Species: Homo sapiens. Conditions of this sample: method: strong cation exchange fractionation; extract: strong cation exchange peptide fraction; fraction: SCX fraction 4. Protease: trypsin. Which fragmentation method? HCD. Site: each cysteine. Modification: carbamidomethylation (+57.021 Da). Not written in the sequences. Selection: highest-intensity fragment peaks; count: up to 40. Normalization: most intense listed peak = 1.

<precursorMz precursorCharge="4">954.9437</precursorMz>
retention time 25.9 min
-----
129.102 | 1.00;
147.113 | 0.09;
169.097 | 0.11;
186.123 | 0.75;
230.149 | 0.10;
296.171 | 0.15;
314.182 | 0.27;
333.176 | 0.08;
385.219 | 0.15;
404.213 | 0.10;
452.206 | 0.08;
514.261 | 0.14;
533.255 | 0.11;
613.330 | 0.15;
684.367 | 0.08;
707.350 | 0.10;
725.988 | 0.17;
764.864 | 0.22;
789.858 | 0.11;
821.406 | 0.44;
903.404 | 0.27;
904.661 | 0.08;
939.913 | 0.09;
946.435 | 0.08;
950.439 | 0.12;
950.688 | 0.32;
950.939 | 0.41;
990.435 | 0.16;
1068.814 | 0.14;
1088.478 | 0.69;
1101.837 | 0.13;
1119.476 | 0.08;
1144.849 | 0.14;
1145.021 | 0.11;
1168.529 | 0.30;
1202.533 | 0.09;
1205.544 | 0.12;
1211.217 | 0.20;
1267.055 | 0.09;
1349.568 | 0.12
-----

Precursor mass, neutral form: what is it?
The value is 3815.746 Da, the product of (m/z − 1.00728) and 4.

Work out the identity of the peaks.
147.113 [y_1 +K], 333.176 [y_3 +GE], 404.213 [y_4 +A], 533.255 [y_5 +E], 903.404 [y_9], 452.206 [y_9^2], 990.435 [y_10 +S], 1119.476 [y_11 +E], 1349.568 [y_13 +TE], 789.858 [y_15^2 +TK], 939.913 [y_18^2 +NGE], 1088.478 [y_21^2 +PAE], 725.988 [y_21^3], 1145.021 [y_22^2 +L], 1202.533 [y_23^2 +D], 1267.055 [y_24^2 +E], 1068.814 [y_30^3], 1101.837 [y_31^3 +V], 1144.849 [y_32^3 +E], 1168.529 [y_33^3 +A], 1211.217 [y_34^3 +Q], 186.123 [b_2 +GK], 314.182 [b_3 +Q], 385.219 [b_4 +A], 514.261 [b_5 +E], 613.330 [b_6 +V], 684.367 [b_7 +A], 707.350 [b_13^2], 764.864 [b_14^2 +D], 821.406 [b_15^2 +L], 129.102 [y_1-H2O], 169.097 [b_2-NH3], 296.171 [b_3-H2O], 950.439 [p-H2O^4], 950.688 [p-NH3^4], 230.149 [int TK], 950.939 [p-NH3^4 iso1]

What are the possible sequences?
GKQAEVANQETKEDLPAENGETKTEESPASDEAGEK
Estimated confidence: confident, 99%
Other candidates: none

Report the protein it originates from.
Non-histone chromosomal protein HMG-14 (HMGN1, P05114), residues 60 to 95.